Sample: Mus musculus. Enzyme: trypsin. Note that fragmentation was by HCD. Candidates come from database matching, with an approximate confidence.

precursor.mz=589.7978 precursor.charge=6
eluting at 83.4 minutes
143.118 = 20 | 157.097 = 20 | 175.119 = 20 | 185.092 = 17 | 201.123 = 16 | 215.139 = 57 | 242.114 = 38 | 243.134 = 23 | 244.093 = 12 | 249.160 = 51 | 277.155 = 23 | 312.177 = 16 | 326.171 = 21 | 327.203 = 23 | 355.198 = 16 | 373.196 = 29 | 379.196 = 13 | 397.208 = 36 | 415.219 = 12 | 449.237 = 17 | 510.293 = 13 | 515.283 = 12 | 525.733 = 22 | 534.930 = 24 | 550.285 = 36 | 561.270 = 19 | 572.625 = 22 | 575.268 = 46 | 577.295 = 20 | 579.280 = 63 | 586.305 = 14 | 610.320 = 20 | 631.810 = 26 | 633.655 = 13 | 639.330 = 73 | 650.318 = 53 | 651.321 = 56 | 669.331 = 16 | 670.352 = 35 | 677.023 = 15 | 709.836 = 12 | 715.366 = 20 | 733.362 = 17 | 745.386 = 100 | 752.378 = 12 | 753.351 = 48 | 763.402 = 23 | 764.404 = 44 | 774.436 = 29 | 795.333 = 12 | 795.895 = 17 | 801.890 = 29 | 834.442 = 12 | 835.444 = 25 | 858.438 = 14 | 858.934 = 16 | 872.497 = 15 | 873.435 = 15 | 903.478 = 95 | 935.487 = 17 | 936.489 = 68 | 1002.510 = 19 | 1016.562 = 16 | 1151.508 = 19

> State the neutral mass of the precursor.
Subtract 1.00728 from the m/z and multiply the result by 6: 3532.743 Da.

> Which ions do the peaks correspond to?
175.119 (y1 +R); 312.177 (y2 +H); 449.237 (y3 +H); 577.295 (y4 +Q); 745.386 (y6 +PA); 373.196 (y6^2); 669.331 (y11^2); 733.362 (y12^2 +Q); 801.890 (y13^2 +H); 534.930 (y13^3); 858.438 (y14^2 +L); 572.625 (y14^3); 610.320 (y15^3 +L); 639.330 (y16^3 +S); 677.023 (y17^3 +L); 715.366 (y18^3 +D); 185.092 (b2 +SP); 242.114 (b3 +G); 355.198 (b4 +L); 525.733 (b13^2); 575.268 (b14^2 +V); 631.810 (b15^2 +I); 753.351 (b17^2 +QD); 157.097 (a2); 327.203 (a4); 244.093 (internal GGE); 858.934 (y14^2 13C)

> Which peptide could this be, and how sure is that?
SPGLGGGEGGSHGVIQDLSLLHQHAQQQPAQHHR - confident, 99%
Probably mixed in: EITALAPSTM(ox)K (2+, m/z 589.31): 243.134 (b2); 415.219 (b4); 579.280 (y5); 650.318 (y6); 763.402 (y7); 834.442 (y8); 935.487 (y9)